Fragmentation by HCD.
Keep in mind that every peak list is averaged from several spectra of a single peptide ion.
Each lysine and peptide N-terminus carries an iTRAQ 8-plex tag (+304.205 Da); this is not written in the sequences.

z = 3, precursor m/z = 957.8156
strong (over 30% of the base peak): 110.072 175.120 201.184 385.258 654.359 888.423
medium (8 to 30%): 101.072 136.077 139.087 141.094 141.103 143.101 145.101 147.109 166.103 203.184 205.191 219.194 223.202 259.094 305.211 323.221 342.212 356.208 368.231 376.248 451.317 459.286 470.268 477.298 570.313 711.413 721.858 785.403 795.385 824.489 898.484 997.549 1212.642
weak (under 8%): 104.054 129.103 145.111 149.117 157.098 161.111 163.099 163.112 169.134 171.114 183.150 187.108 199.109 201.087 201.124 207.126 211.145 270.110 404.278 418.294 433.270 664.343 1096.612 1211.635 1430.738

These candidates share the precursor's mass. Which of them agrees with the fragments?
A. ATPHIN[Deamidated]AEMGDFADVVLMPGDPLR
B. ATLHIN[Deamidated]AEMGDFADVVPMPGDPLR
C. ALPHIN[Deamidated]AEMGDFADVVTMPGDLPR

Answer: A (ATPHIN[Deamidated]AEMGDFADVVLMPGDPLR). Series b and y, matched ions: 19 for A, 6 for B and 6 for C.

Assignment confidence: 99%
Interpreted peaks: 175.120 [y(1)] | 385.258 [y(3)] | 654.359 [y(6)] | 785.403 [y(7)] | 898.484 [y(8)] | 997.549 [y(9)] | 1096.612 [y(10)] | 1211.635 [y(11)] | 376.248 [b(1)] | 477.298 [b(2)] | 711.413 [b(4)] | 356.208 [b(4)(2+)] | 824.489 [b(5)] | 470.268 [b(6)(2+)] | 570.313 [b(8)(2+)] | 664.343 [b(10)(2+)] | 721.858 [b(11)(2+)] | 795.385 [b(12)(2+)] | 888.423 [b(14)(2+)] | 368.231 [y(3)-NH3] | 459.286 [b(2)-H2O] | 171.114 [internal TP-CO] | 183.150 [internal PL-CO] | 199.109 [internal TP] | 201.087 [internal AE] | 211.145 [internal PL] | 270.110 [internal PGD] | 104.054 [imm(M)] | 110.072 [imm(H)] | 305.211 [cleaved tag]